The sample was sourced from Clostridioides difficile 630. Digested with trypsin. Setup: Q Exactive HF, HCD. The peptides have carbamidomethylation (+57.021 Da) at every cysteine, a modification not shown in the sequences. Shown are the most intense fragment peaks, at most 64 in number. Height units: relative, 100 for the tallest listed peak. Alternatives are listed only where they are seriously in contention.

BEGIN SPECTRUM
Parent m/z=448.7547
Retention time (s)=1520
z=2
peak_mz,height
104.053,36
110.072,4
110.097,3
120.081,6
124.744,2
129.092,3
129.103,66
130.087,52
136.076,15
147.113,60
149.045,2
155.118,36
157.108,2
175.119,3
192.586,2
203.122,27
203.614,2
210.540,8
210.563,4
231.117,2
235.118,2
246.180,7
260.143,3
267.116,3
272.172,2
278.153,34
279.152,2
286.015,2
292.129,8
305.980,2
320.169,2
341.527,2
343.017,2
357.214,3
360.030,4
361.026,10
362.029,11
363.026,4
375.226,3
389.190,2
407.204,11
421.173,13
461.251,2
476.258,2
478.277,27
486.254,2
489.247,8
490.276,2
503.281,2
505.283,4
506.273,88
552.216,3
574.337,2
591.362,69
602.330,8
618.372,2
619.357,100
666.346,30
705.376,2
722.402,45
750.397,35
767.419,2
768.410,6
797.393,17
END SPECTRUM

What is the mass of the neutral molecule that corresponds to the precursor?
A neutral mass of 895.495 Da follows from (m/z − 1.00728) × 2.

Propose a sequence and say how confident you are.
RYSVIMK
Estimated probability: 0.98

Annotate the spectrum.
| m/z | ion |
|---|---|
| 147.113 | y1 |
| 278.153 | y2 |
| 320.169 | b2 |
| 407.204 | b3 |
| 506.273 | b4 |
| 619.357 | b5 |
| 750.397 | b6 |
| 129.103 | y1-H2O |
| 130.087 | y1-NH3 |
| 260.143 | y2-H2O |
| 389.190 | b3-H2O |
| 489.247 | b4-NH3 |
| 602.330 | b5-NH3 |
| 478.277 | a4 |
| 591.362 | a5 |
| 722.402 | a6 |
| 104.053 | M immonium |
| 136.076 | Y immonium |